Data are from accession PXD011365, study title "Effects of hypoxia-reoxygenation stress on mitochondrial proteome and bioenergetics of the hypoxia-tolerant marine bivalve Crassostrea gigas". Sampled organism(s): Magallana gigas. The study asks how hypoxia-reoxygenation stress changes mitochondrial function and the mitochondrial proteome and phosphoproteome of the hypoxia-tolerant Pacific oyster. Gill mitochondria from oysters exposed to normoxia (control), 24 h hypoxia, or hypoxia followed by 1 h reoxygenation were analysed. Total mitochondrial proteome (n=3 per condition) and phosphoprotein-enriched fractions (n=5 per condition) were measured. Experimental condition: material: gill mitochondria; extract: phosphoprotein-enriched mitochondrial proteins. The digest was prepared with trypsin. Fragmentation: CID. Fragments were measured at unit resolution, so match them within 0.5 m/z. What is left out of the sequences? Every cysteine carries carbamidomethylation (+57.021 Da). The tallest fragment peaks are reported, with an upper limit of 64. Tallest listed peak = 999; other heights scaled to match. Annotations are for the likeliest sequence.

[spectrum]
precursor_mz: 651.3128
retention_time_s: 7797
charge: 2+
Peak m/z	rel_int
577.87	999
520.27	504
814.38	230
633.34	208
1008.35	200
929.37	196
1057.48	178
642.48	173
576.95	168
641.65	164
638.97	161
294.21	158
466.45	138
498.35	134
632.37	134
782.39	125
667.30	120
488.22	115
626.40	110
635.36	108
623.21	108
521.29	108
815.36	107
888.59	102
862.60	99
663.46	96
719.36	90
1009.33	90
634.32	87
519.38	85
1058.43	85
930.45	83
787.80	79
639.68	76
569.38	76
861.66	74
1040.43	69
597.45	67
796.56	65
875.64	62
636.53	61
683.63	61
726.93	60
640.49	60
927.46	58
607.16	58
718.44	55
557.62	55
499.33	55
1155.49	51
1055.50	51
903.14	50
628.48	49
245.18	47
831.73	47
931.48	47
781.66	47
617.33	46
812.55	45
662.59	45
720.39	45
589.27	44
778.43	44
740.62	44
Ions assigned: 577.87: y9++, 520.27: y4, 814.38: y6, 1008.35: b8, 929.37: y7, 1057.48: y8, 642.48: p-H2O++, 294.21: y2, 782.39: b6, 667.30: y5, 488.22: b4, 635.36: b5, 521.29: y4 iso1, 815.36: y6 iso1, 1009.33: b8 iso1, 1058.43: y8 iso1, 930.45: y7 iso1, 1040.43: y8-NH3, 1155.49: b9, 245.18: b2, 617.33: b5-H2O
ID: FPQDFFPEFK (0.99)
PTMs: none | Error: -1.4 ppm | Intensity explained: 52% | Cleavages seen: 8 of 9 | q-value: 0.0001 | Neutral mass: 1300.611 Da | Residues the ladder does not order: P7-E8